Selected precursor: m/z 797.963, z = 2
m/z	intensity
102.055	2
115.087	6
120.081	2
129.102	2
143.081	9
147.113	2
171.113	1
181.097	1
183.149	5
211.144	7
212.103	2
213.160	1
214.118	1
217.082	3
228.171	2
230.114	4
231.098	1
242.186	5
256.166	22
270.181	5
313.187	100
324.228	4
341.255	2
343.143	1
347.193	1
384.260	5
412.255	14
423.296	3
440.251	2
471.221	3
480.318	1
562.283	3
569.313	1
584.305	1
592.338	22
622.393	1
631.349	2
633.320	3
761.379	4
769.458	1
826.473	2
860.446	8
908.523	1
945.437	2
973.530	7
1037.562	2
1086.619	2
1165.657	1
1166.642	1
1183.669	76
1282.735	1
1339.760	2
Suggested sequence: (carb)-VLGVPIIVQASQAEK
Confidence in the match: 99%
Modifications: carbamylation on the N-terminus; Calculated monoisotopic mass: 1593.9090 Da; Matched intensity: 89%; Backbone bonds with an ion: 12 of 14
What each peak is:
imm. E	102.055
a1	115.087
y1-18	129.102
b1	143.081
y1	147.113
internal LG	171.113
internal PI-28	183.149
internal PI	211.144
internal IV	213.160
a2	228.171
b2	256.166
internal LGV	270.181
b3	313.187
internal PII	324.228
y3	347.193
a4	384.260
b4	412.255
internal VPII	423.296
y5	562.283
y11^2	592.338
b6	622.393
y6	633.320
y7	761.379
y8	860.446
y9	973.530
y10	1086.619
y11-18	1165.657
y11-17	1166.642
y11	1183.669
y12	1282.735
y13	1339.760

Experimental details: The specimen is from Homo sapiens. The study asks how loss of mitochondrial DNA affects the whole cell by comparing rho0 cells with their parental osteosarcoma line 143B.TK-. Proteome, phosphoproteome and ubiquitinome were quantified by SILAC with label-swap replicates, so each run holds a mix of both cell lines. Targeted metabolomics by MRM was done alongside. Conditions of this sample: material: cells; strain: 143B.TK- and its rho0 derivative (mixed); method: SILAC labelling, Q Exactive; silac mix: rho0 cells versus parental 143B.TK- cells. The proteins underwent trypsin digestion. Frag. method: HCD.